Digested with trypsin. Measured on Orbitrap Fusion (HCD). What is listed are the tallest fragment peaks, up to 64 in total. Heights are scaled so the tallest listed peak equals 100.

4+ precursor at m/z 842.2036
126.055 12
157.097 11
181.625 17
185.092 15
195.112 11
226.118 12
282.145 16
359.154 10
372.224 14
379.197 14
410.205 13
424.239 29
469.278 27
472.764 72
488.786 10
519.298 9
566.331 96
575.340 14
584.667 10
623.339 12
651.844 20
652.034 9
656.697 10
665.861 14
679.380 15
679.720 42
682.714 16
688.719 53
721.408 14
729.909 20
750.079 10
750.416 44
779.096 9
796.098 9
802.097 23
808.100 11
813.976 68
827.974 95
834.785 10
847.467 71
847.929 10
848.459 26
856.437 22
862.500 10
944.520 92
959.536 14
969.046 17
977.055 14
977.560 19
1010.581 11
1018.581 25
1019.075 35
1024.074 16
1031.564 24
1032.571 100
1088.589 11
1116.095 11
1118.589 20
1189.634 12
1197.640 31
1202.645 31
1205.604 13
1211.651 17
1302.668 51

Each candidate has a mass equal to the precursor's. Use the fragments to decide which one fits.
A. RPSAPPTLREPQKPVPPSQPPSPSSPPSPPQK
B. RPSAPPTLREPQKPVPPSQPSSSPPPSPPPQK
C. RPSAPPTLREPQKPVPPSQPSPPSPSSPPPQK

RPSAPPTLREPQKPVPPSQPSSSPPPSPPPQK, option B. Series b and y, matched ions: 16 for A, 26 for B and 18 for C.

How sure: near certain
Matched peaks: y3 (372.224); y4 (469.278); y5 (566.331); y7 (750.416); y8 (847.467); y8(2+) (424.239); y9 (944.520); y9(2+) (472.764); y10 (1031.564); y11 (1118.589); y12 (1205.604); y13 (1302.668); y13(2+) (651.844); y17(2+) (856.437); b9(2+) (488.786); b12(2+) (665.861); b13(2+) (729.909); b14(3+) (519.298); b15(2+) (827.974); b16(3+) (584.667); b19(2+) (1032.571); b19(3+) (688.719); b21(3+) (750.079); b22(3+) (779.096); b23(2+) (1211.651); b23(3+) (808.100); y17-NH3(2+) (847.929); b9-NH3 (959.536); b10-NH3 (1088.589); b13-NH3(2+) (721.408); b19-NH3(2+) (1024.074); b21-NH3(2+) (1116.095); int(PS-CO) (157.097); int(PS) (185.092); int(PP) (195.112); int(PQ) (226.118); int(PPS) (282.145); int(PSSS) (359.154); int(SPPP) (379.197); int(PPSQ) (410.205)